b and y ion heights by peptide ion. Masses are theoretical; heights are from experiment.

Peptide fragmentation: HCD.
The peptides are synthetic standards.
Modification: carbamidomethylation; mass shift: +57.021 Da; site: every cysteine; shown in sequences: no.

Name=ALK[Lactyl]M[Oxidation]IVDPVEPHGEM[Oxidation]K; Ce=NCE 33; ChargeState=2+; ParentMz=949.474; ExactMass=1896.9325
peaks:
147.113|5 [y1]
185.128|7 [b2]
294.148|8 [y2]
385.245|94 [b3]
423.191|2 [y3]
480.212|24 [y4]
520.247|3 [y9++]
532.280|53 [b4]
617.271|10 [y5]
645.364|20 [b5]
714.324|90 [y6]
744.432|7 [b6]
843.367|14 [y7]
942.435|4 [y8]
1039.488|100 [y9]
1154.515|44 [y10]
1253.583|35 [y11]
1366.667|16 [y12]
1513.703|5 [y13]

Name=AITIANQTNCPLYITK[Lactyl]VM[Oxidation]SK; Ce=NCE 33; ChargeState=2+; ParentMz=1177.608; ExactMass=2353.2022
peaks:
185.128|62 [b2]
234.145|21 [y2]
286.176|100 [b3]
381.180|65 [y3]
399.260|19 [b4]
480.249|45 [y4]
680.365|22 [y5]
781.412|70 [y6]
894.496|45 [y7]
1057.560|25 [y8]
1267.697|72 [y10]

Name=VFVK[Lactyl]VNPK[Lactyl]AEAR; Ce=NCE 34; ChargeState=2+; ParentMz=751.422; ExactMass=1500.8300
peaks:
175.119|17 [y1]
246.156|14 [y2]
247.144|55 [b2]
346.213|10 [b3]
372.206|3 [y6++]
375.199|5 [y3]
429.227|1 [y7++]
446.236|7 [y4]
546.329|16 [b4]
628.354|1 [y10++]
645.397|2 [b5]
646.352|4 [y5]
743.405|74 [y6]
857.448|100 [y7]
956.516|98 [y8]
1156.632|64 [y9]
1255.700|39 [y10]
1256.688|23 [b10]
1402.769|2 [y11]

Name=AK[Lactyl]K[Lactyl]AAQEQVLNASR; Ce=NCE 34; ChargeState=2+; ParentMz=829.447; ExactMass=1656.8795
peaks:
175.119|34 [y1]
262.151|10 [y2]
272.160|49 [b2]
333.188|11 [y3]
447.231|27 [y4]
472.277|49 [b3]
543.314|15 [b4]
560.315|26 [y5]
614.351|4 [b5]
659.383|11 [y6]
787.442|26 [y7]
916.485|37 [y8]
1044.543|44 [y9]
1115.580|67 [y10]
1186.617|100 [y11]
1386.734|58 [y12]

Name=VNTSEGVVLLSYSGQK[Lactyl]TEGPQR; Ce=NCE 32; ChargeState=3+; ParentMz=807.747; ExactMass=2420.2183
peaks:
175.119|100 [y1]
214.119|20 [b2]
303.178|15 [y2]
315.166|18 [b3]
400.230|15 [y3]
457.252|67 [y4]
586.294|30 [y5]
687.331|56 [b7]
687.342|56 [y6]
818.420|6 [y14++]
887.458|17 [y7]
899.483|29 [b9]
917.489|19 [y16++]
918.473|3 [b17++]
1072.538|38 [y9]
1099.599|7 [b11]
1159.570|30 [y10]
1161.582|11 [y21++]
1322.634|10 [y11]
1409.666|11 [y12]
1522.750|11 [y13]

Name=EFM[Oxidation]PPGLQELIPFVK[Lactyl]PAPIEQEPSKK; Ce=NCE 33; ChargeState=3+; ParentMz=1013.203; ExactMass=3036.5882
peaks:
147.113|32 [y1]
277.118|18 [b2]
424.154|17 [b3]
459.293|57 [y4]
528.290|22 [y9++]
712.393|12 [y12++]
716.394|10 [y6]
845.436|22 [y7]
1055.573|43 [y9]
1126.610|10 [y10]
1223.663|100 [y11]
1423.779|11 [y12]
1766.969|9 [y15]

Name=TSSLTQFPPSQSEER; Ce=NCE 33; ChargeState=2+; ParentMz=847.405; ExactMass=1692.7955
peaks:
175.119|31 [y1]
304.162|4 [y2]
465.220|10 [y8++]
490.251|6 [b5]
709.849|21 [y12++]
832.380|9 [y7]
929.432|100 [y8]
1076.501|44 [y9]
1204.559|11 [y10]
1305.607|18 [y11]
1519.691|9 [b14]